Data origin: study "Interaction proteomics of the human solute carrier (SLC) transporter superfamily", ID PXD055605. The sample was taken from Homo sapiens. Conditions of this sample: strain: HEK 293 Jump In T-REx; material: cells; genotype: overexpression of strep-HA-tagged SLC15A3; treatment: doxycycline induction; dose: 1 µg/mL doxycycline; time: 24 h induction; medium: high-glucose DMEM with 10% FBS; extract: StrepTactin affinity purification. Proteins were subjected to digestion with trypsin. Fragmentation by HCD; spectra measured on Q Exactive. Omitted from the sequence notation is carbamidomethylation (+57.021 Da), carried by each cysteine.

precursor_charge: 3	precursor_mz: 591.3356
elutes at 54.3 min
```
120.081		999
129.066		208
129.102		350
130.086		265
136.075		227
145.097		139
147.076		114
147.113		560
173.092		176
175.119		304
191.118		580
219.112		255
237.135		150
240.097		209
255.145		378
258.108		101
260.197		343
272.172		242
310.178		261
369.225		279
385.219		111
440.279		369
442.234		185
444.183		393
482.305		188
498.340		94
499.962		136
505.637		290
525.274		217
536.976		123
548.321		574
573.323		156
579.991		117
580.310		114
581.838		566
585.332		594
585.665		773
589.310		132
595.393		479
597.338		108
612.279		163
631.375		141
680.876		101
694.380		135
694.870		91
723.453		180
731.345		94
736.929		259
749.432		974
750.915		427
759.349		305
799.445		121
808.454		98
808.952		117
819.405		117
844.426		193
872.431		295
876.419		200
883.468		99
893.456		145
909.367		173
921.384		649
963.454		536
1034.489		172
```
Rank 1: EQPRVPGERQPLLPR (secure, 99%)
PTMs: none
Elemental formula: C77H130N26O22
Theoretical neutral mass: 1770.9853 Da
Intensity explained: 45%
Backbone bonds with an ion: 11 of 14
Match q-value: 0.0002
Protein: Solute carrier family 15 member 3 (SLC15A3, Q8IY34)
Location: 8-22
Taxon: Homo sapiens
Neutral mass: 1770.985 Da
Stretches of unproven order: P3-R4, P6-E8
Explained peaks: y1+ (175.119) | b2-H2O+ (240.097) | y2-NH3+ (255.145) | b2+ (258.108) | y2+ (272.172) | y7++ (440.279) | y4+ (498.340) | y13+++ (505.637) | b9++ (525.274) | y14+++ (548.321) | y10-NH3++ (573.323) | b10-H2O++ (580.310) | y10++ (581.838) | precursor-H2O+++ (585.332) | precursor-NH3+++ (585.665) | b10++ (589.310) | y5+ (595.393) | y11++ (631.375) | b12++ (694.380) | y6+ (723.453) | y13-NH3++ (749.432) | b13++ (750.915) | b14++ (799.445) | b8-NH3+ (876.419) | b8+ (893.456)